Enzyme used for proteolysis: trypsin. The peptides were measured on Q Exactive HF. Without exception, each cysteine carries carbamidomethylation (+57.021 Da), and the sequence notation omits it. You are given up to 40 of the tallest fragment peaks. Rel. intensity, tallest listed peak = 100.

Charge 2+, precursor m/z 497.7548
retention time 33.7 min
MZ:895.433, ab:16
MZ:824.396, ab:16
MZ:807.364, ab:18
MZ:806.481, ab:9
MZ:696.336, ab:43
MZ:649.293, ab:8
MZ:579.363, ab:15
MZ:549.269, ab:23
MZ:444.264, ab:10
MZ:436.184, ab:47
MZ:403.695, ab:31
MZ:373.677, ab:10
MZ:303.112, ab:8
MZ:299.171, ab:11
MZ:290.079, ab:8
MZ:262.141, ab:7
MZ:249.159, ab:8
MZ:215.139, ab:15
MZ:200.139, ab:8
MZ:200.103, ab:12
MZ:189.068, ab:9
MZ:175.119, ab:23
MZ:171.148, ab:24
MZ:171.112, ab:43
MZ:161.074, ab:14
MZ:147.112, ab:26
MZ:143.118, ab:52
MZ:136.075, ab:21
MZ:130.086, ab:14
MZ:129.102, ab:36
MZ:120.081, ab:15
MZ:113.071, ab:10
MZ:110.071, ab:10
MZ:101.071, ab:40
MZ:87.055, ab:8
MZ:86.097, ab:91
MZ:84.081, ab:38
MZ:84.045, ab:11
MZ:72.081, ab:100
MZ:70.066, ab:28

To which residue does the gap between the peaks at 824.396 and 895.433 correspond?
The gap is 71.037, which matches alanine (A), residue mass 71.037.

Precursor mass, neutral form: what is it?
In daltons, 993.495, from (m/z − 1.00728) × 2.

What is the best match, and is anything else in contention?
VAQFICEK (confidence 99%)

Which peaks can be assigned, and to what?
immonium V at 72.081, immonium E-H2O at 84.045, immonium K-NH3 at 84.081, immonium L/I at 86.097, immonium Q at 101.071, immonium F at 120.081, y(1)-H2O+ at 129.102, y(1)-NH3+ at 130.086, a(2)+ at 143.118, y(1)+ at 147.112, b(2)+ at 171.112, int(AQ) at 200.103, int(CE) at 290.079, b(3)+ at 299.171, y(6)-H2O++ at 403.695, y(3)+ at 436.184, y(4)+ at 549.269, y(5)+ at 696.336, y(6)-NH3+ at 807.364, y(6)+ at 824.396, y(7)+ at 895.433